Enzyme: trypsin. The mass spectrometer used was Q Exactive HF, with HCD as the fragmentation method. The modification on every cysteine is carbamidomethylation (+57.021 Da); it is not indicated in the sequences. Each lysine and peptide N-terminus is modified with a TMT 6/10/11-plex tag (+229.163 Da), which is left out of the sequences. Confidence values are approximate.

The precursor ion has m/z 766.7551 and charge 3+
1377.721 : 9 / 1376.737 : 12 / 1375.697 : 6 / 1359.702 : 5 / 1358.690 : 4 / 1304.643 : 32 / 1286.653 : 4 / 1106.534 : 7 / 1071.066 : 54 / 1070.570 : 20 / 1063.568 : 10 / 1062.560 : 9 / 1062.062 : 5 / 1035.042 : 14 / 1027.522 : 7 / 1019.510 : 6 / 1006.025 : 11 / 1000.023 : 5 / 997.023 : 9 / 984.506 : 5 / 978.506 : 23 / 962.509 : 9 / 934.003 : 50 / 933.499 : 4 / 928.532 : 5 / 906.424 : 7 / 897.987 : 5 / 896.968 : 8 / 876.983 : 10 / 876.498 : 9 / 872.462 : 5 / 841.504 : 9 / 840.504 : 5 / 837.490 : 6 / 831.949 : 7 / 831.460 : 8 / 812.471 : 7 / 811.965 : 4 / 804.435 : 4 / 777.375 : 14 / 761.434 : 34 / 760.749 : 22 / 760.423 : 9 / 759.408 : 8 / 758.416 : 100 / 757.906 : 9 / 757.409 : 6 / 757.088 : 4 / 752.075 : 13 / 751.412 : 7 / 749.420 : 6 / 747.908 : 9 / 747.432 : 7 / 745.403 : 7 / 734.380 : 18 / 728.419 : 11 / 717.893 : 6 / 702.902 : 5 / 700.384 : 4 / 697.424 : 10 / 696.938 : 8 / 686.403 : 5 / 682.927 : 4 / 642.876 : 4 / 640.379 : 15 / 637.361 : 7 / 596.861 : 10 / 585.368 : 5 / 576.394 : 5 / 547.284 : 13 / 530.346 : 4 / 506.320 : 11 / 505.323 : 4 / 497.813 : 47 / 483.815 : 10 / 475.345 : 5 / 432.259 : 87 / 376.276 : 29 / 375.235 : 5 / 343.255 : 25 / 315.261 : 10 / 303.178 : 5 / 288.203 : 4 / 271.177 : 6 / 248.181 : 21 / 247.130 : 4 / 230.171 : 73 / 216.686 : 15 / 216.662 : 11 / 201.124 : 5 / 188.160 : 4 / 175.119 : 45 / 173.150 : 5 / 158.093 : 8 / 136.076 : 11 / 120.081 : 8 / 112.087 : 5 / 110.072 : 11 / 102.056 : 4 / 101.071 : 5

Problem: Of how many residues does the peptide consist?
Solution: Peptide length = 16 residues.

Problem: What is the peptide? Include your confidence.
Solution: LYMKPTSLETEDGSIR
Confidence: firm

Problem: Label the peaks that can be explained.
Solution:
y1+ +R 175.12
y2+ +I 288.20
y3+ +S 375.24
y4+ +G 432.26
y5+ +D 547.28
y7+ +TE 777.38
y8+ +E 906.42
y9+ +L 1019.51
y10+ +S 1106.53
y12+ +PT 1304.64
y13++ +K 831.46
y14++ +M 896.97
y15++ +Y 978.51
b1+ +L 343.26
b2+ +Y 506.32
b3+ +M 637.36
b4++ +K 497.81
b6++ +PT 596.86
b7++ +S 640.38
b9++ +LE 761.43
b10++ +T 811.97
b11++ +E 876.50
b12++ +D 934.00
b13++ +G 962.51
b14++ +S 1006.03
b15++ +I 1062.56
y1-NH3+ 158.09
y2-NH3+ 271.18
b14-H2O++ 997.02
a1+ 315.26
prec-H2O+++ 760.75
internal SL 201.12
internal YMKP 749.42
Imm-E 102.06
Imm-R-NH3 112.09
Imm-Y 136.08
tag ion 230.17
b10++ 13C 812.47

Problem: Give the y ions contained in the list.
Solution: y1, y2, y3, y4, y5, y7, y8, y9, y10, y12, y13, y14 and y15.

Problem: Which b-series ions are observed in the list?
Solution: b1, b2, b3, b4, b6, b7, b9, b10, b11, b12, b13, b14 and b15.

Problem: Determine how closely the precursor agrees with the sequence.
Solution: Error +4.0 ppm vs. calculated m/z 766.7520.